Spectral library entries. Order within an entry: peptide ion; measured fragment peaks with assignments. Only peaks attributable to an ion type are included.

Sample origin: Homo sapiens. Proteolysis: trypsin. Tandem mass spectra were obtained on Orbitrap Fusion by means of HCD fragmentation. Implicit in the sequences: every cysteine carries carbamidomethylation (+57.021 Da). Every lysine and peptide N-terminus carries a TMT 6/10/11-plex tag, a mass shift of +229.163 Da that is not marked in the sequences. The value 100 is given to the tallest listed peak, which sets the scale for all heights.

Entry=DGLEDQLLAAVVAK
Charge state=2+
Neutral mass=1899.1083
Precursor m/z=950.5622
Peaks
230.170	49 (whole tag)
244.092	6 (internal DQ)
345.197	33 (b1)
376.276	53 (y1)
402.218	13 (b2)
447.313	56 (y2)
487.307	13 (a3)
515.303	23 (b3)
546.381	47 (y3)
616.354	5 (a4)
644.345	28 (b4)
645.449	34 (y4)
716.487	40 (y5)
759.373	100 (b5)
787.525	52 (y6)
859.439	9 (a6)
887.431	54 (b6)
900.609	44 (y7)
942.055	32 (precursor-NH3++)
972.522	17 (a7)
1000.516	69 (b7)
1013.695	19 (y8)
1113.599	60 (b8)
1124.733	10 (y9-NH3)
1141.752	41 (y9)
1184.636	54 (b9)
1255.673	50 (b10)
1354.740	41 (b11)
1385.819	34 (y11)
1453.805	26 (b12)
1524.843	13 (b13)
1555.925	12 (y13)
Probability: 99%

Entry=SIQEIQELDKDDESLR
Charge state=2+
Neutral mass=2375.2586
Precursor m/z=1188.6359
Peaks
175.119	17 (y1)
230.170	28 (whole tag)
289.207	5 (a1)
317.202	22 (b1)
375.234	15 (y3)
402.291	8 (a2)
430.286	17 (b2)
504.278	52 (y4)
530.351	4 (a3)
558.345	18 (b3)
619.305	39 (y5)
659.391	9 (a4)
687.388	40 (b4)
734.328	6 (y6)
772.478	6 (a5)
800.471	22 (b5)
845.446	6 (y12++)
879.488	5 (b11++)
900.538	3 (a6)
909.968	5 (y13++)
928.533	15 (b6)
937.001	10 (b12++)
1029.573	4 (a7)
1030.545	5 (y15++)
1045.041	4 (b14++)
1057.573	19 (b7)
1073.577	3 (y7-H2O)
1074.557	7 (y7-NH3)
1091.589	68 (y7)
1170.653	12 (b8)
1179.631	53 (precursor-H2O++)
1180.128	100 (precursor-NH3++)
1206.615	13 (y8)
1285.685	44 (b9)
1319.702	14 (y9)
1448.743	11 (y10)
1559.774	8 (y11-NH3)
1576.806	12 (y11)
1689.884	14 (y12)
1757.968	16 (b11)
1818.929	9 (y13)
1872.995	22 (b12)
1946.989	9 (y14)
Probability: 99%

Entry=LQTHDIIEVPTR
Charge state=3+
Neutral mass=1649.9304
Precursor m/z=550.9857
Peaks
110.071	31 (imm(H))
175.119	12 (y1)
230.170	21 (whole tag)
253.093	3 (internal HD)
343.254	5 (b1)
355.213	10 (b4++)
356.193	9 (y3-NH3)
373.219	12 (y3)
412.727	100 (b5++)
469.269	16 (b6++)
471.313	11 (b2)
472.288	19 (y4)
544.366	3 (a3)
554.350	9 (b3-H2O)
572.361	20 (b3)
583.320	3 (y5-H2O)
590.332	5 (b8++)
601.330	26 (y5)
714.416	37 (y6)
824.452	10 (b5)
827.500	20 (y7)
942.527	24 (y8)
Probability: 99%

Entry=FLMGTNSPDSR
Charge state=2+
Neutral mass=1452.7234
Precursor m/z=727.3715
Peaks
120.081	8 (imm(F))
158.092	5 (y1-NH3)
175.119	22 (y1)
213.087	7 (internal PD)
230.170	61 (whole tag)
262.151	100 (y2)
349.243	9 (a1)
377.238	27 (b1)
457.205	12 (y4-NH3)
474.232	5 (y4)
490.324	23 (b2)
621.364	15 (b3)
678.387	7 (b4)
718.365	10 (precursor-H2O++)
779.430	11 (b5)
833.378	12 (y8)
893.475	11 (b6)
964.408	20 (y9)
980.502	15 (b7)
1077.496	21 (y10)
1175.562	5 (b9-NH3)
1192.587	44 (b9)
Probability: 99%